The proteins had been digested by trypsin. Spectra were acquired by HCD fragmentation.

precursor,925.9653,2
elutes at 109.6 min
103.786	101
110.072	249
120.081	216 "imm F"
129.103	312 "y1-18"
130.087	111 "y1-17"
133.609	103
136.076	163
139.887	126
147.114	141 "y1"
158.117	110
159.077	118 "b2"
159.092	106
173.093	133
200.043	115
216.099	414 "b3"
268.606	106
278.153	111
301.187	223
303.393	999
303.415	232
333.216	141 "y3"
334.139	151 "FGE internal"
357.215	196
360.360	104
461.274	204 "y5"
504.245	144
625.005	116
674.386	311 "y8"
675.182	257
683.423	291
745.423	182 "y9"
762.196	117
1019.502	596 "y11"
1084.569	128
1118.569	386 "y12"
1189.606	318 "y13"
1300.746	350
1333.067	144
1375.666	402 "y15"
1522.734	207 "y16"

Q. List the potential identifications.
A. SAGLFGEAVNC[Carbamidomethyl]AGGVGASVK 99%

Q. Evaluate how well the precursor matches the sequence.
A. The computed m/z is 925.9569; the error is therefore +9.1 ppm.

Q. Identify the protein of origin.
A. AT02348p (UQCR-C2, Q9VV75), residues 294 to 313.

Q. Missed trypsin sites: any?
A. No missed cleavages.